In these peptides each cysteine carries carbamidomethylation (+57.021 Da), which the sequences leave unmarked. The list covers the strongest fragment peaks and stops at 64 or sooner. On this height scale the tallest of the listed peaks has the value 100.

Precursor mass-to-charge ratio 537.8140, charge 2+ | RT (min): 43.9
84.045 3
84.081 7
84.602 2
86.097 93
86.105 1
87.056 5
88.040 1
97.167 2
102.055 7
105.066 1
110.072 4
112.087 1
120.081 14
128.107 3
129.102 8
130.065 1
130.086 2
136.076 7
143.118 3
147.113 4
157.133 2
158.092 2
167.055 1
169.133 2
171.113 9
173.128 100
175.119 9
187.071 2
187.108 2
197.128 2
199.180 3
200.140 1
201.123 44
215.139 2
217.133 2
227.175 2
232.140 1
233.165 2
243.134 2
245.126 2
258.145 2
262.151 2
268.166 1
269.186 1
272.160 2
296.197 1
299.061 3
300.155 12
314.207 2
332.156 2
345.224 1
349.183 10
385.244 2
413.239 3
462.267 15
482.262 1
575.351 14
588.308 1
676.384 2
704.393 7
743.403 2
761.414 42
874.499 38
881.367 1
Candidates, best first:
1) SILGEIISSR (prob. 99%)
Formula: C46H83N13O16
Theoretical neutral mass: 1073.6081 Da
Error: +5.0 ppm
Bonds covered: 8 of 9
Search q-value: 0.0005
Protein's organism: Methanothermobacter thermautotrophicus
Order taken from the database: S1-I2
Matched peaks: 84.045 imm. E-H2O | 86.097 imm. L/I | 102.055 imm. E | 112.087 imm. R-NH3 | 143.118 LG-CO internal | 158.092 y1-NH3 | 171.113 LG internal | 173.128 a2 | 175.119 y1 | 187.071 GE internal | 199.180 IL-CO internal | 201.123 b2 | 215.139 EI-CO internal | 227.175 IL internal | 243.134 EI internal | 245.126 y2-NH3 | 262.151 y2 | 296.197 b3-H2O | 300.155 LGE internal | 314.207 b3 | 332.156 y3-NH3 | 349.183 y3 | 413.239 ILGE internal | 462.267 y4 | 482.262 b5-H2O | 575.351 y5 | 704.393 y6 | 743.403 y7-H2O | 761.414 y7 | 874.499 y8

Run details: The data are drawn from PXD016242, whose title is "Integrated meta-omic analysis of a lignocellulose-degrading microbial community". Sample details: organism: SEM1b microbial consortium (Ruminiclostridium thermocellum, Coprothermobacter proteolyticus, Methanothermobacter thermautotrophicus and others); material: cells from culture; medium: spruce cellulose medium; time: 23 h. Protease for the digest: trypsin. How were the spectra acquired? On Q Exactive, using HCD.